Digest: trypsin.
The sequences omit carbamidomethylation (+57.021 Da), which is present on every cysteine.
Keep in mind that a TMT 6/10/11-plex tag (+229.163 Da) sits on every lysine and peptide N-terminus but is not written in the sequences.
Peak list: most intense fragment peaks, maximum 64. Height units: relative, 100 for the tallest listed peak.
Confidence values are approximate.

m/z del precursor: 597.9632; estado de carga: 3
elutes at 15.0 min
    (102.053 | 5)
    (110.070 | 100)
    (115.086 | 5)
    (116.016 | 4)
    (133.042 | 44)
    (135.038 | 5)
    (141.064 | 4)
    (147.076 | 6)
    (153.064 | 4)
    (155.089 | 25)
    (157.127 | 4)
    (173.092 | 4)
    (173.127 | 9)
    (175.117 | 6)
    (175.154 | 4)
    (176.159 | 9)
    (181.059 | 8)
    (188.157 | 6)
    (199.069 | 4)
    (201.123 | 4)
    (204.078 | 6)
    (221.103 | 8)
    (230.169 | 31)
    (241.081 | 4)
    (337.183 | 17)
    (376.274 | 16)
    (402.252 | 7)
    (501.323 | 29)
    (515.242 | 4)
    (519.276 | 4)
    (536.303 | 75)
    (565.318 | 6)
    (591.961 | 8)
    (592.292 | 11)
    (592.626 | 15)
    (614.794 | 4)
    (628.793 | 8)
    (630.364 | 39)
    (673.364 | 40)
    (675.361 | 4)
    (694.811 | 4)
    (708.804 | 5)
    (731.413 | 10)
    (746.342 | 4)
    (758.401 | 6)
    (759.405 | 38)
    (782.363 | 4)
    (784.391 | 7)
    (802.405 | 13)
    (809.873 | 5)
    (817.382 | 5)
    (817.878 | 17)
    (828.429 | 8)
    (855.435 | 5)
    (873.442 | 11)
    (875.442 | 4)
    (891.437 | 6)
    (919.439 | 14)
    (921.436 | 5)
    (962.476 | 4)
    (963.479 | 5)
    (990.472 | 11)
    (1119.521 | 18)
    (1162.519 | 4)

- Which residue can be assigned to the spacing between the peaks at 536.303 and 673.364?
  Gap of 137.061 observed, consistent with residue mass 137.059 for histidine (H).

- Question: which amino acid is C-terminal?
  It is lysine (K).

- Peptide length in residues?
  The peptide has 11 residues.

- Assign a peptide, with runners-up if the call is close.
  ATVEECAEHCK
Estimated confidence: 0.99
Other possibilities: none

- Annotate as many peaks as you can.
  376.274 [y1 +K]; 536.303 [y2 +C]; 673.364 [y3 +H]; 337.183 [y3^2]; 802.405 [y4 +E]; 873.442 [y5 +A]; 1162.519 [y7 +EC]; 746.342 [y10^2 +TVE]; 402.252 [b2 +AT]; 501.323 [b3 +V]; 630.364 [b4 +E]; 759.405 [b5 +E]; 919.439 [b6 +C]; 990.472 [b7 +A]; 1119.521 [b8 +E]; 628.793 [b9^2 +H]; 708.804 [b10^2 +C]; 519.276 [y2-NH3]; 784.391 [y4-H2O]; 855.435 [y5-H2O]; 731.413 [a5]; 891.437 [a6]; 962.476 [a7]; 591.961 [precursor-H2O^3]; 592.292 [precursor-NH3^3]; 173.127 [int TV-CO]; 201.123 [int TV]; 102.053 [Imm-E]; 110.070 [Imm-H]; 133.042 [Imm-C(cam)]; 230.169 [whole tag]; 592.626 [precursor-NH3^3 isotope]; 963.479 [a7 isotope]

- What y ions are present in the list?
  y1, y2, y3, y4, y5, y7 and y10.

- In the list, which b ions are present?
  b2, b3, b4, b5, b6, b7, b8, b9 and b10.